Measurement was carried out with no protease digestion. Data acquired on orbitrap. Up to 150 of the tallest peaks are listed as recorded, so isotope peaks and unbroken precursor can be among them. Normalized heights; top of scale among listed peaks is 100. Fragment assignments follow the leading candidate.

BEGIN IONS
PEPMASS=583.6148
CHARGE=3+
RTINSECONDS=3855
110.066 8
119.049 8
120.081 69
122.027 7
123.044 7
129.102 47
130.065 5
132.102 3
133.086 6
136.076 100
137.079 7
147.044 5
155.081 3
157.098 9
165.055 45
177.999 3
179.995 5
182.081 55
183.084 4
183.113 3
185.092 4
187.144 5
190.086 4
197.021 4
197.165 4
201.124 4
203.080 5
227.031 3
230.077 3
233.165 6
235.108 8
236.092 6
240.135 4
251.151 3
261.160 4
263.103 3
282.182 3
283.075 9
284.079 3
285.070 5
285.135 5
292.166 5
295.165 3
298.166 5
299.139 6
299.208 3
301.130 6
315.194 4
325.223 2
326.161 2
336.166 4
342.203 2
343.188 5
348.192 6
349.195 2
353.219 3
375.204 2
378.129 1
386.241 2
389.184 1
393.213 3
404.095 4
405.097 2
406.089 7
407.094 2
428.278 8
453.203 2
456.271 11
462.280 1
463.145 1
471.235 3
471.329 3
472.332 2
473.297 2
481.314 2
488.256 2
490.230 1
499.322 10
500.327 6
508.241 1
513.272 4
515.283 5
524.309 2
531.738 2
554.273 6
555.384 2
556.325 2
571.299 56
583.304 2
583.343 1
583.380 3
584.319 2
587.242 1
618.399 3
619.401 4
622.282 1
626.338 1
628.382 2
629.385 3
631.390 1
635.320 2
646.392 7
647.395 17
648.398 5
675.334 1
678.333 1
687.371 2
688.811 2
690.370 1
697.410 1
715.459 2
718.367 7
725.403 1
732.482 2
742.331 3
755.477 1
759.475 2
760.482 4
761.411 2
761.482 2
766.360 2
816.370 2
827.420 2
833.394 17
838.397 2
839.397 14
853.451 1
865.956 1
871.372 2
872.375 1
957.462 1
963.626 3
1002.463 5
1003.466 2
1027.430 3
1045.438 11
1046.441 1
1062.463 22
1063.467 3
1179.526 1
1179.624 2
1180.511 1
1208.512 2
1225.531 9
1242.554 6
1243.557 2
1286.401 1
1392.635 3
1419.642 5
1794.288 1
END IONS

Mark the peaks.
182.081 -> y1 +Y; 295.165 -> y2 +L; 524.309 -> y4 +KT; 687.371 -> y5 +Y; 343.188 -> b2 +RW; 456.271 -> b3 +I; 571.299 -> b4 +D; 718.367 -> b5 +F; 833.394 -> b6 +D; 1062.463 -> b8 +ND; 531.738 -> b8++; 1225.531 -> b9 +Y; 326.161 -> b2-NH3; 554.273 -> b4-NH3; 816.370 -> b6-NH3; 1045.438 -> b8-NH3; 1208.512 -> b9-NH3; 315.194 -> a2; 428.278 -> a3; 690.370 -> a5; 230.077 -> int DN; 235.108 -> int DF-CO; 263.103 -> int DF; 292.166 -> int YK; 375.204 -> int YKT-H2O; 378.129 -> int DFD; 393.213 -> int YKT; 508.241 -> int DYKT; 120.081 -> F immonium; 136.076 -> Y immonium; 137.079 -> Y immonium isotope; 183.084 -> y1 isotope; 1046.441 -> b8-NH3 isotope; 1063.467 -> b8 isotope

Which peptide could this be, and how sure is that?
RWIDFDNDYKTLY
Confidence: very strong, 99%